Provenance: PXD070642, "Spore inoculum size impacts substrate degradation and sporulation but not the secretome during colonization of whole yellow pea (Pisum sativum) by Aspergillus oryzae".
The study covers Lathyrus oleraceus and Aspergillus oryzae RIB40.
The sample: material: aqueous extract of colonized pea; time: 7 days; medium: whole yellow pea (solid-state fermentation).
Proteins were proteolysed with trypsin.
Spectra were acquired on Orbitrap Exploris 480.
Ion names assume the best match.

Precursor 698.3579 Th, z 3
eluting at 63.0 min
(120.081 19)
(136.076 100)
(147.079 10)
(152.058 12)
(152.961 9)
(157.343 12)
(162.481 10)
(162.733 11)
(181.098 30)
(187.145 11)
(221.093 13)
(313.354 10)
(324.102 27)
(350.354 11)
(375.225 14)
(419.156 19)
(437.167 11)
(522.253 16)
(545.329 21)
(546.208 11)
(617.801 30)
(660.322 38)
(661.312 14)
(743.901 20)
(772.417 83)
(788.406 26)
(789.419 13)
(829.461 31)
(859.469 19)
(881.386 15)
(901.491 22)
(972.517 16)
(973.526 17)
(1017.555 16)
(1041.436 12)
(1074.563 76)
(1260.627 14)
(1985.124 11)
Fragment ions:
136.076  imm(Y)
221.093  b2+
419.156  b4-H2O+
437.167  b4+
743.901  y14++
772.417  y15++
788.406  y6+
901.491  y7+
Sequence: YGDTIGGIGSSIAIKPDSWR - good
Modifications: none | Molecular formula: C93H145N25O30 | Mass error: -3.4 ppm | Protein match: DNA, SC005 (AO090005001347, Q2UQ90) | Precursor neutral mass: 2092.052 Da
Another precursor seems to contribute: YC[Carbamidomethyl]GGTWQGIIDK, charge 2, m/z 699.33; its peaks: b2+ 324.102, y3+ 375.225, y5+ 545.329, y7+ 859.469, y10+ 1074.563